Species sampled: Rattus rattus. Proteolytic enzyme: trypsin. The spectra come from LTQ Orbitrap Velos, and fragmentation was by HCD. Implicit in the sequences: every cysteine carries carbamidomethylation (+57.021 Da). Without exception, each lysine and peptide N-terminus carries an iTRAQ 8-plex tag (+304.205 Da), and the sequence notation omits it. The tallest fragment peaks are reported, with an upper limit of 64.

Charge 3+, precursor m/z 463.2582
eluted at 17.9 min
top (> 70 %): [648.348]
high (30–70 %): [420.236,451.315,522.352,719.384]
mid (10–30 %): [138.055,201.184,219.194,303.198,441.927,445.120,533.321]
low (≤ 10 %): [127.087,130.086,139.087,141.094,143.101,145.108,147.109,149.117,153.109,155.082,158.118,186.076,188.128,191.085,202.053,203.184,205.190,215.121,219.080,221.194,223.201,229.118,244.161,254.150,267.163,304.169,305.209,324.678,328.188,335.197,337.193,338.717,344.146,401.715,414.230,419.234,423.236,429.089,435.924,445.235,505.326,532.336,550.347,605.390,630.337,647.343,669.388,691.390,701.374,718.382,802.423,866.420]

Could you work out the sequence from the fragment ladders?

At charge 3+, a precursor m/z of 463.2582 gives a neutral mass of 1386.753 Da.

With water plus a proton (19.018) as the starting point, the y ladder from the C-terminus reads:
y1 451.315: +432.297 = K(+304.21)
y2 522.352: +71.037 = A
y3 669.388: +147.036 = M(+15.99)
Gap from the last y ion to MH+: 718.37 = an open gap

b-ion series, N-terminus onward, starting at 1.007 (a proton):
b1 420.236: +419.229 = D with the terminal +304.21
b2 533.321: +113.085 = L/I
b3 648.348: +115.027 = D
b4 719.384: +71.036 = A
b5 866.420: +147.036 = M(+15.99)
Step from the final b ion to the whole peptide (MH+ - H2O): 503.33 = a gap that could be A + K(+304.21)

With a calculated mass of 1386.764 Da, DLDAM(+15.99)AK is the matched peptide. The masses do not tell L from I, so that choice is not read from the ladders.

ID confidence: 0.99
Fragment ions: 451.32: y1 | 522.35: y2 | 669.39: y3 | 335.20: y3++ | 420.24: b1 | 533.32: b2 | 648.35: b3 | 719.38: b4 | 866.42: b5 | 605.39: y3-CH4SO | 303.20: y3-CH4SO++ | 630.34: b3-H2O | 701.37: b4-H2O | 802.42: b5-CH4SO | 505.33: a2 | 691.39: a4 | 441.93: precursor-CH4SO+++ | 191.09: int. AM(+15.99)-CO | 219.08: int. AM(+15.99) | 229.12: int. LD | 305.21: tag ion